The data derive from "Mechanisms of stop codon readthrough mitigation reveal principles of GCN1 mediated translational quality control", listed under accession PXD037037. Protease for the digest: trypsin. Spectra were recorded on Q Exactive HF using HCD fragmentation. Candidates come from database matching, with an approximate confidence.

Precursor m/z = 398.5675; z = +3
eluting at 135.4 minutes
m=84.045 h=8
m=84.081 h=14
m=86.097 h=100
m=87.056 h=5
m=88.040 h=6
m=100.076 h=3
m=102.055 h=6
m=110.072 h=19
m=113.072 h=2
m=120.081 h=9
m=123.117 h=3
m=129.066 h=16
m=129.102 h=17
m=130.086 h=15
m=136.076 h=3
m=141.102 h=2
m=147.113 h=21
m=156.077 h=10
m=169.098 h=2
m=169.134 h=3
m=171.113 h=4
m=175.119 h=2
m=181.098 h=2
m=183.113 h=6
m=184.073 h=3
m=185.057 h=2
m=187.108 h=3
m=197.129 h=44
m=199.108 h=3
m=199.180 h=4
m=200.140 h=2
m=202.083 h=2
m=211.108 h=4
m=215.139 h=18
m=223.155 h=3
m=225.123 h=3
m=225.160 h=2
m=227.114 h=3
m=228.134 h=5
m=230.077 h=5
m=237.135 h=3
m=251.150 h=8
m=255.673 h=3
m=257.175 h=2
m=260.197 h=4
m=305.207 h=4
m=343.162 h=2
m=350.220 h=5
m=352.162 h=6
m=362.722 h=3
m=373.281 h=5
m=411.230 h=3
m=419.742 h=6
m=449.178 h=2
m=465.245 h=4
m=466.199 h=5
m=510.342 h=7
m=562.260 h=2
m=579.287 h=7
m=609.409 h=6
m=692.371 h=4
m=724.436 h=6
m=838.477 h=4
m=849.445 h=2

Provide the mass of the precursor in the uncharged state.
Subtract 1.00728 from the m/z and multiply the result by 3: 1192.681 Da.

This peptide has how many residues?
Number of residues: 10.

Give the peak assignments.
147.113  y1
260.197  y2
373.281  y3
510.342  y4
255.673  y4^2
609.409  y5
305.207  y5^2
724.436  y6
362.722  y6^2
838.477  y7
419.742  y7^2
129.102  y1-H2O
130.086  y1-NH3
411.230  y7-NH3^2
225.123  b2-H2O
102.055  a1
215.139  a2
200.140  internal-LN-CO
202.083  internal-ND-CO
223.155  internal-HL-CO
228.134  internal-LN
230.077  internal-ND
237.135  internal-VH
251.150  internal-HL
343.162  internal-LND
350.220  internal-VHL
352.162  internal-DVH
465.245  internal-DVHL
84.045  Imm-E-H2O
84.081  Imm-K-NH3
86.097  Imm-L/I
87.056  Imm-N
88.040  Imm-D
110.072  Imm-H

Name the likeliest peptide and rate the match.
EILNDVHLIK [99%]

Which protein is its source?
Large ribosomal subunit protein uL10 (rplp-0, Q93572, Caenorhabditis elegans), residues 153 to 162.

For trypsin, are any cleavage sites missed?
No, none.

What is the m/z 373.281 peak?
Peak at m/z 373.281, assigned y3: the last 3 residues (LIK), charge 1+.

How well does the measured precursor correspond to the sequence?
The computed m/z is 398.5678; the error is therefore -0.8 ppm.